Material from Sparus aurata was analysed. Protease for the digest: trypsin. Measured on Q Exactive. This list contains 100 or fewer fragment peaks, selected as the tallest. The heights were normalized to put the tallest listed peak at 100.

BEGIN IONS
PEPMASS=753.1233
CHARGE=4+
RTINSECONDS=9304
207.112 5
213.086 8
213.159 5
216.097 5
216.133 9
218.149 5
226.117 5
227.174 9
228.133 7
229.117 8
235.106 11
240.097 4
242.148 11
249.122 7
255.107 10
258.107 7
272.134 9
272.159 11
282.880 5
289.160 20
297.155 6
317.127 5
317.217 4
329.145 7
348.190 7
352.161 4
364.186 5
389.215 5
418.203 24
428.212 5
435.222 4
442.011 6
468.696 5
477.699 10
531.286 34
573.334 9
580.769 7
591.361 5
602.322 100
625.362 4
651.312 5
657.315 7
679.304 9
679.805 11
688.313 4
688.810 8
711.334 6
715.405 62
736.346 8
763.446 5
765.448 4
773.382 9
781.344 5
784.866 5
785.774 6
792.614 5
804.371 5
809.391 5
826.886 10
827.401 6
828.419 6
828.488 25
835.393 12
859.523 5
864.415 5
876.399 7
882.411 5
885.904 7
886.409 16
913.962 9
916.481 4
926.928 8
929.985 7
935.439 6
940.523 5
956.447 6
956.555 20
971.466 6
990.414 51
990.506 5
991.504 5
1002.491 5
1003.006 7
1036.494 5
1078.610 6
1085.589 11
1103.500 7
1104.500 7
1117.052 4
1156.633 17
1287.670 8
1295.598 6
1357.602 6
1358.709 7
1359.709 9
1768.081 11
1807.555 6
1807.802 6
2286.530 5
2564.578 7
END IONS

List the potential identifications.
* (ac)-STSKPNMSDLGQSLYAMAEQLIALENR	firm, 99%

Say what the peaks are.
289.160 is y2; 418.203 is y3; 531.286 is y4; 602.322 is y5; 715.405 is y6; 828.488 is y7; 956.555 is y8; 1085.589 is y9; 1156.633 is y10; 1287.670 is y11; 1358.709 is y12; 657.315 is b6; 990.414 is b9; 1103.500 is b10; 580.769 is b11++; 688.313 is b13++; 272.134 is y2-NH3; 916.481 is y16-H2O++; 213.086 is b2-H2O; 428.212 is b4-H2O; 1357.602 is b13-H2O; 679.304 is b13-H2O++; 679.805 is b13-NH3++; 736.346 is b14-NH3++; 207.112 is YA-CO internal; 216.097 is QS internal; 216.133 is SK internal; 227.174 is LI internal; 229.117 is DL internal; 235.106 is YA internal; 240.097 is EQ-H2O internal; 242.148 is QL internal; 258.107 is EQ internal; 329.145 is AEQ internal; 348.190 is LYA internal; 364.186 is SLY internal; 435.222 is SLYA internal; 1104.500 is b10 isotope; 1359.709 is y12 isotope